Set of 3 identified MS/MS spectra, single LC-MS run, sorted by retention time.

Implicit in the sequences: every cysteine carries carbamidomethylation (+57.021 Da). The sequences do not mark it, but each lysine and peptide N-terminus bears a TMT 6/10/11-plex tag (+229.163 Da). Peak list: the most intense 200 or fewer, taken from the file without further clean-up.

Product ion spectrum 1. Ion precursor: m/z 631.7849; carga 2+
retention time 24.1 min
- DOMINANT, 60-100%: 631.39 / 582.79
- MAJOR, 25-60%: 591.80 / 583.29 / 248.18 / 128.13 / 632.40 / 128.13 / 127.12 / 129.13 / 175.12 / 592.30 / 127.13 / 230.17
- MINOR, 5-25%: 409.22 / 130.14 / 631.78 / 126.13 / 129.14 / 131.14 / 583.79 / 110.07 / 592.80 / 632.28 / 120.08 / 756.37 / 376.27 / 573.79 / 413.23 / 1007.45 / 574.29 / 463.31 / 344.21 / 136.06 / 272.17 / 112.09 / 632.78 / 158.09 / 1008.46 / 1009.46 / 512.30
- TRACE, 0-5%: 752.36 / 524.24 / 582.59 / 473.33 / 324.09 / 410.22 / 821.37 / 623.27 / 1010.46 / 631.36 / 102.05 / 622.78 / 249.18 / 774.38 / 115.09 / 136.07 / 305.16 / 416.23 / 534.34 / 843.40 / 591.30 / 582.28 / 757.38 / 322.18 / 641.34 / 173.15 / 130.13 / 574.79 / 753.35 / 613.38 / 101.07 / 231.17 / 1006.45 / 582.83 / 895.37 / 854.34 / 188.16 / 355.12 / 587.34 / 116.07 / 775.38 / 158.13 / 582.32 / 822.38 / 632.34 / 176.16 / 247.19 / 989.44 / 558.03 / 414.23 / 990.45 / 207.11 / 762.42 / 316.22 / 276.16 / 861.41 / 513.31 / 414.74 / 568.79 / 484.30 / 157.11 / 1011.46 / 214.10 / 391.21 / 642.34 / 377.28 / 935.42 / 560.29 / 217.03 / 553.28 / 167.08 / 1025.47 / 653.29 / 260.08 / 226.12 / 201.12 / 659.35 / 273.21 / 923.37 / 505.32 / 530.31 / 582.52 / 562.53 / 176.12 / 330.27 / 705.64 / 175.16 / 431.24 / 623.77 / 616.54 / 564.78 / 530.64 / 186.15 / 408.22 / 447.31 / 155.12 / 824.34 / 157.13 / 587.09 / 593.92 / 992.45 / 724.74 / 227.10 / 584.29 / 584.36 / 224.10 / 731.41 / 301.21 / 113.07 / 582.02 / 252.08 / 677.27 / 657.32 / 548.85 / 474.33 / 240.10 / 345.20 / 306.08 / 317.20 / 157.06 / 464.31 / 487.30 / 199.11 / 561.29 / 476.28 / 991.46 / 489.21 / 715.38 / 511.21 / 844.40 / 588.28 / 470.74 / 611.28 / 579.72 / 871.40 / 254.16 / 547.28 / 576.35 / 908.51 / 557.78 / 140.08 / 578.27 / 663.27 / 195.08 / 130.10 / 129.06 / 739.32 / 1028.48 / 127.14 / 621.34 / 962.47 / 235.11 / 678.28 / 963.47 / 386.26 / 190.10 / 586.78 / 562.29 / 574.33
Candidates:
#1 NS[Phospho]VEDSFR (prob. 0.99)
Modified residues: phosphorylation on S2
From protein: Protein scribble homolog (scrib, Q4H4B6)
Position in protein: 1528-1535
Ions assigned: 175.12: y1+; 322.18: y2+; 409.22: y3+; 524.24: y4+; 653.29: y5+; 752.36: y6+; 344.21: b1+; 511.21: b2+; 739.32: b4+; 854.34: b5+; 157.11: y1-H2O+; 158.09: y1-NH3+; 305.16: y2-NH3+; 391.21: y3-H2O+; 821.37: y7-H3PO4+; 413.23: b2-H3PO4+; 512.30: b3-H3PO4+; 641.34: b4-H3PO4+; 756.37: b5-H3PO4+; 843.40: b6-H3PO4+; 923.37: b6-H2O+; 316.22: a1+; 582.28: a3+; 582.79: p-H3PO4++; 622.78: p-H2O++; 623.27: p-NH3++; 631.78: p++; 207.11: internal SF-CO; 235.11: internal SF; 102.05: imm E; 112.09: imm R-NH3; 120.08: imm F; 230.17: whole tag; 126.13: reporter; 127.12: reporter; 127.13: reporter; 127.14: reporter; 128.13: reporter; 128.13: reporter; 129.13: reporter; 129.14: reporter; 130.13: reporter; 130.14: reporter; 131.14: reporter; 176.12: y1+ isotope; 231.17: whole tag isotope; 410.22: y3+ isotope; 414.23: b2-H3PO4+ isotope; 513.31: b3-H3PO4+ isotope; 583.29: p-H3PO4++ isotope; 583.79: p-H3PO4++ 2nd isotope; 623.77: p-NH3++ isotope; 632.28: p++ isotope; 632.78: p++ 2nd isotope; 642.34: b4-H3PO4+ isotope; 753.35: y6+ isotope; 757.38: b5-H3PO4+ isotope; 822.38: y7-H3PO4+ isotope; 844.40: b6-H3PO4+ isotope

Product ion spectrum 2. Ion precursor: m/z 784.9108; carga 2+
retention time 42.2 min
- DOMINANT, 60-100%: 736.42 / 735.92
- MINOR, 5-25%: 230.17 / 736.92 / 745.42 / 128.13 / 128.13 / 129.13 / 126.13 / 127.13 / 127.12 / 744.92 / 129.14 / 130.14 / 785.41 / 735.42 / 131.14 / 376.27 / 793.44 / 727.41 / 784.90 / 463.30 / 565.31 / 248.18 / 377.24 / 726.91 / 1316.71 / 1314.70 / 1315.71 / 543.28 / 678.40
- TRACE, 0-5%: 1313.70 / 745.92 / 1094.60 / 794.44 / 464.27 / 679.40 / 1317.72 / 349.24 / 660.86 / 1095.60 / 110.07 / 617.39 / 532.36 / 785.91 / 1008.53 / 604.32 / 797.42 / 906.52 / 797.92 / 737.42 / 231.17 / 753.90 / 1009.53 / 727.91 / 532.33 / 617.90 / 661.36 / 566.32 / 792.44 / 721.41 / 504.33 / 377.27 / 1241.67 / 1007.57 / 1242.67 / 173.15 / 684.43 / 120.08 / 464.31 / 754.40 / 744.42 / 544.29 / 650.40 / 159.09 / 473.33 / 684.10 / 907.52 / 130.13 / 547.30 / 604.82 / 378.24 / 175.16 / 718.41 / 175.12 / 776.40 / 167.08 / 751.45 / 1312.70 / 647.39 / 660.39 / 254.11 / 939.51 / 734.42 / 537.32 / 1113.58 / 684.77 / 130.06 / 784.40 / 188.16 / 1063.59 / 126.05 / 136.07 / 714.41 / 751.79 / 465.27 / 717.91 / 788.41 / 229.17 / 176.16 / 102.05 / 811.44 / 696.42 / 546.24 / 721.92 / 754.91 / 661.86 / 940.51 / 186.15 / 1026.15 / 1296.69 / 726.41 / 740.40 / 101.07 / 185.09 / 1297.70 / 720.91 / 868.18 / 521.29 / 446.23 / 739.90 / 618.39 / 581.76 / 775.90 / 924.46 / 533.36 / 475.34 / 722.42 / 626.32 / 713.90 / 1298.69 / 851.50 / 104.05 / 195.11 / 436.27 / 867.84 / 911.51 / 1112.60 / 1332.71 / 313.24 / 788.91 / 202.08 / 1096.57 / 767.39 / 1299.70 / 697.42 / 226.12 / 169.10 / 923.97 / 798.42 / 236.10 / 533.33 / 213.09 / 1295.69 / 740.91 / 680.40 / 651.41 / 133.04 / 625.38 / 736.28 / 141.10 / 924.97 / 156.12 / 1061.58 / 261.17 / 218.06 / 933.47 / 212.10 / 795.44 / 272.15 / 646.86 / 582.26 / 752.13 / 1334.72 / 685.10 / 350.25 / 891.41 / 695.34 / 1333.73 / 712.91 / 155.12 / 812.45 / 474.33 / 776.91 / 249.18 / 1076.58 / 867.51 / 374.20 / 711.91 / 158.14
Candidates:
#1 FSTIGGFS[Phospho]SK (prob. 0.98)
Modified residues: phosphorylation on S8
From protein: AHNAK nucleoprotein (ahnak, F1QZ50)
Position in protein: 6351-6360
Ions assigned: 376.27: y1+; 463.30: y2+; 891.41: y6+; 377.24: b1+; 464.27: b2+; 565.31: b3+; 678.40: b4+; 735.42: b5+; 792.44: b6+; 939.51: b7+; 532.33: y3-H3PO4+; 736.42: y5-H3PO4+; 793.44: y6-H3PO4+; 906.52: y7-H3PO4+; 1007.57: y8-H3PO4+; 1094.60: y9-H3PO4+; 547.30: b3-H2O+; 660.39: b4-H2O+; 1008.53: b8-H3PO4+; 349.24: a1+; 436.27: a2+; 537.32: a3+; 650.40: a4+; 911.51: a7+; 735.92: p-H3PO4++; 775.90: p-H2O++; 776.40: p-NH3++; 784.90: p++; 120.08: imm F; 230.17: whole tag; 126.13: reporter; 127.12: reporter; 127.13: reporter; 128.13: reporter; 128.13: reporter; 129.13: reporter; 129.14: reporter; 130.13: reporter; 130.14: reporter; 131.14: reporter; 231.17: whole tag isotope; 350.25: a1+ isotope; 377.27: y1+ isotope; 378.24: b1+ isotope; 464.31: y2+ isotope; 465.27: b2+ isotope; 533.33: y3-H3PO4+ isotope; 566.32: b3+ isotope; 651.41: a4+ isotope; 679.40: b4+ isotope; 680.40: b4+ 2nd isotope; 737.42: y5-H3PO4+ isotope; 785.41: p++ isotope; 785.91: p++ 2nd isotope; 794.44: y6-H3PO4+ isotope; 795.44: y6-H3PO4+ 2nd isotope; 907.52: y7-H3PO4+ isotope; 940.51: b7+ isotope; 1009.53: b8-H3PO4+ isotope; 1095.60: y9-H3PO4+ isotope

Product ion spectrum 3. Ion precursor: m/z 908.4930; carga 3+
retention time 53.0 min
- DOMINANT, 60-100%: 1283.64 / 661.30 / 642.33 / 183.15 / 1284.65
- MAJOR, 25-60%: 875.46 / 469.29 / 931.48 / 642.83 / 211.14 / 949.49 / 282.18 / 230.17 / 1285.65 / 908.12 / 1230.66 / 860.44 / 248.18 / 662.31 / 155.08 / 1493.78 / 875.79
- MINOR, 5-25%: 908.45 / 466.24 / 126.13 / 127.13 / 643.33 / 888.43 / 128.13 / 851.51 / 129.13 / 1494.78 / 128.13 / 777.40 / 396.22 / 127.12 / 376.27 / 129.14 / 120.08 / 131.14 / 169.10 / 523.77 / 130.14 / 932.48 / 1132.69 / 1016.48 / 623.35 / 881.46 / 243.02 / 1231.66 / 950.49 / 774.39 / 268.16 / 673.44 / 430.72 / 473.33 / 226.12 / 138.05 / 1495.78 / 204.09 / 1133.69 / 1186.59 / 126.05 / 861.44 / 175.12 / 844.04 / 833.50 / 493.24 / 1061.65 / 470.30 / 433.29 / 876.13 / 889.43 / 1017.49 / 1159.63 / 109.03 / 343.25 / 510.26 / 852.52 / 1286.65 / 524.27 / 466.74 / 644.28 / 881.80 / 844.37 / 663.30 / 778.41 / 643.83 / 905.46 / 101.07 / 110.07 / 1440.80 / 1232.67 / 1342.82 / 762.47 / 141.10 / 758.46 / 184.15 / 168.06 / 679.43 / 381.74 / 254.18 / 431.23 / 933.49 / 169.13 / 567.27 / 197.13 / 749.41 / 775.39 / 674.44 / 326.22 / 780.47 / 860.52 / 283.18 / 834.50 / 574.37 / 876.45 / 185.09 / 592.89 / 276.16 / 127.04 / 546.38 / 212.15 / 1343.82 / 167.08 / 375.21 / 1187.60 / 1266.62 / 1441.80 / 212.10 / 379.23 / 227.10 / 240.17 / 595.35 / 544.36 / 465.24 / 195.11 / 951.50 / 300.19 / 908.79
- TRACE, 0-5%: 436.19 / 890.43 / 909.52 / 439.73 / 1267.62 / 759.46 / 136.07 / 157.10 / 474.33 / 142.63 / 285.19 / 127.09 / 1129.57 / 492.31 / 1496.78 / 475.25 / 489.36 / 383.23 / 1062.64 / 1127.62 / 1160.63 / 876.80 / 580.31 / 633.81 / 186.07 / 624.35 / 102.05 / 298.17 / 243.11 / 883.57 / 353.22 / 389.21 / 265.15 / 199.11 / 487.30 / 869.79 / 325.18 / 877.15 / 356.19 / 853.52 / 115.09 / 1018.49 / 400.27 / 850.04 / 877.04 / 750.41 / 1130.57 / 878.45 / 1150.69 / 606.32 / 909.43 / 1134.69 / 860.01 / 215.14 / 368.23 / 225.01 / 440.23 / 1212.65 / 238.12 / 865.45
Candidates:
#1 LGS[Phospho]PITAPLAPIPGLQNLPQCTR (prob. 0.99)
Modified residues: phosphorylation on S3
From protein: PDZ and LIM domain protein 4 (pdlim4, Q0PWB9)
Position in protein: 254-276
Ions assigned: 175.12: y1+; 276.16: y2+; 436.19: y3+; 661.30: y5+; 774.39: y6+; 888.43: y7+; 1016.48: y8+; 1129.57: y9+; 1186.59: y10+; 1283.64: y11+; 642.33: y11++; 1493.78: y13+; 343.25: b1+; 400.27: b2+; 567.27: b3+; 777.40: b5+; 878.45: b6+; 949.49: b7+; 1159.63: b9+; 1230.66: b10+; 1440.80: b12+; 644.28: y5-NH3+; 1266.62: y11-NH3+; 633.81: y11-NH3++; 469.29: b3-H3PO4+; 679.43: b5-H3PO4+; 780.47: b6-H3PO4+; 860.44: b6-H2O+; 851.51: b7-H3PO4+; 931.48: b7-H2O+; 1061.65: b9-H3PO4+; 1132.69: b10-H3PO4+; 1212.65: b10-H2O+; 1342.82: b12-H3PO4+; 749.41: a5+; 127.09: internal PG-CO; 141.10: internal AP-CO; 155.08: internal PG; 169.10: internal AP; 183.15: internal PI-CO; 197.13: internal IT-H2O; 211.14: internal PI; 215.14: internal IT; 226.12: internal PQ; 243.11: internal QN; 268.16: internal IPG; 282.18: internal APL; 325.18: internal NLP; 353.22: internal APLA; 356.19: internal LQN; 379.23: internal PLAP; 383.23: internal PITA; 396.22: internal PGLQ; 492.31: internal PLAPI; 510.26: internal PGLQN; 623.35: internal PGLQNL; 101.07: imm Q; 230.17: whole tag; 126.13: reporter; 127.12: reporter; 127.13: reporter; 128.13: reporter; 128.13: reporter; 129.13: reporter; 129.14: reporter; 130.14: reporter; 131.14: reporter; 184.15: internal PI-CO isotope; 212.15: internal PI isotope; 283.18: internal APL isotope; 470.30: b3-H3PO4+ isotope; 624.35: internal PGLQNL isotope; 642.83: y11++ isotope; 643.33: y11++ 2nd isotope; 643.83: y11++ 3rd isotope; 662.31: y5+ isotope; 663.30: y5+ 2nd isotope; 750.41: a5+ isotope; 775.39: y6+ isotope; 778.41: b5+ isotope; 852.52: b7-H3PO4+ isotope; 853.52: b7-H3PO4+ 2nd isotope; 861.44: b6-H2O+ isotope; 889.43: y7+ isotope; 890.43: y7+ 2nd isotope; 932.48: b7-H2O+ isotope; 933.49: b7-H2O+ 2nd isotope; 950.49: b7+ isotope; 951.50: b7+ 2nd isotope; 1017.49: y8+ isotope; 1018.49: y8+ 2nd isotope; 1062.64: b9-H3PO4+ isotope; 1130.57: y9+ isotope; 1133.69: b10-H3PO4+ isotope; 1134.69: b10-H3PO4+ 2nd isotope; 1160.63: b9+ isotope; 1187.60: y10+ isotope; 1231.66: b10+ isotope; 1232.67: b10+ 2nd isotope; 1267.62: y11-NH3+ isotope; 1284.65: y11+ isotope; 1285.65: y11+ 2nd isotope; 1286.65: y11+ 3rd isotope; 1343.82: b12-H3PO4+ isotope; 1441.80: b12+ isotope; 1494.78: y13+ isotope; 1495.78: y13+ 2nd isotope; 1496.78: y13+ 3rd isotope

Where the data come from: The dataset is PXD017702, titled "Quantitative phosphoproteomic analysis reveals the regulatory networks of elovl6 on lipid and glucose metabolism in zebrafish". Derived from Danio rerio. Proteolytic enzyme: trypsin. Mass spectrometer Q Exactive Plus, fragmentation HCD.